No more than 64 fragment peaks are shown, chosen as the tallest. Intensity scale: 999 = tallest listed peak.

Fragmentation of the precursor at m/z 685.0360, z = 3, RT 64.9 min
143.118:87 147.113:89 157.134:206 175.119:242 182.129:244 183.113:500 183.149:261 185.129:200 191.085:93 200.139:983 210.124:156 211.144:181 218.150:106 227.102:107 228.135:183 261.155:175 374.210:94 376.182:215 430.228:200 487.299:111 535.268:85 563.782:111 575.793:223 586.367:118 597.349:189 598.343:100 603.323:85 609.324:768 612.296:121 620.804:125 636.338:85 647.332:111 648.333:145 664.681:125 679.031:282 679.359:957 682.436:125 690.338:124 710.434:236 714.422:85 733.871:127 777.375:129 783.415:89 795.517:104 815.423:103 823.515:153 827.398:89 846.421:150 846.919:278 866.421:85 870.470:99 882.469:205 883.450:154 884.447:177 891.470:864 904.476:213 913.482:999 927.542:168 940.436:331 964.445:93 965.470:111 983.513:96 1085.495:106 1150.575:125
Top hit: QVPVTVLHVDNVQVIAQR + a potassium ion in place of a proton (+37.956 Da) (site open)
Reliability: high
Alternative assignments: none found
From protein: Large ribosomal subunit protein uL3 (rplC, A1B027)
Residues: 23-40
Organism: Paracoccus denitrificans
Ions assigned: 175.12 [y1], 200.14 [a2], 210.12 [b2-H2O], 228.14 [b2], 374.21 [y3], 487.30 [y4], 563.78 [b10++], 586.37 [y5], 609.32 [y16+++], 612.30 [b11-NH3++], 620.80 [b11++], 679.03 [precursor-H2O+++], 679.36 [precursor-NH3+++], 714.42 [y6], 815.42 [y14++], 904.48 [y16-H2O++], 913.48 [y16++], 927.54 [y8]

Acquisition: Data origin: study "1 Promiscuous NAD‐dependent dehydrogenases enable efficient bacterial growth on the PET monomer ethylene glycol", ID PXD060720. The sample was sourced from Paracoccus denitrificans SD1. Conditions of this sample: material: cells. The proteins had been digested by trypsin. Fragmentation by HCD; spectra measured on Orbitrap Exploris 480.